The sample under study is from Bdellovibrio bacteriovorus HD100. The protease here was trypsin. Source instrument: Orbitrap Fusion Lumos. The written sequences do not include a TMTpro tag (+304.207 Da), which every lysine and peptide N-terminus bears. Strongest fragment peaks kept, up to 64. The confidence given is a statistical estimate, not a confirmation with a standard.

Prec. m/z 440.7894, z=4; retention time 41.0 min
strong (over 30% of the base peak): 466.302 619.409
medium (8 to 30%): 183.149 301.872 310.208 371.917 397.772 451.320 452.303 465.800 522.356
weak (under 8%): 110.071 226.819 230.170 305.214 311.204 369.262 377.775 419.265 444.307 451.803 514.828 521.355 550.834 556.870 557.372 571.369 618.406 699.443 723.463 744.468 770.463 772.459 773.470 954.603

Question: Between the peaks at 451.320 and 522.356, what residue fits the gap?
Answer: Between the peaks lies a gap of 71.036, matching alanine (A), for which the residue mass is 71.037.

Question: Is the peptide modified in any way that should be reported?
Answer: No, there is none to report.

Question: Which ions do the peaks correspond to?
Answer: 110.071 imm H, 305.214 cleaved tag, 310.208 y3(2+), 311.204 b3(3+), 369.262 b1(2+), 397.772 b2(2+), 451.320 y1, 466.302 b3(2+), 514.828 b4(2+), 522.356 y2, 571.369 b5(2+), 619.409 y3

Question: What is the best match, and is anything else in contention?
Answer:
#1 KGHPIPAK 99%

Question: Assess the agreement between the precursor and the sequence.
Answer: Expected m/z 440.7895; deviation -0.3 ppm.

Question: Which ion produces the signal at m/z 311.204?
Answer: What appears at m/z 311.204 is b3(3+), namely the first 3 residues (KGH), charge 3+.

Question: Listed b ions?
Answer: b1, b2, b3, b4 and b5.

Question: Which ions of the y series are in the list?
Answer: y1, y2 and y3.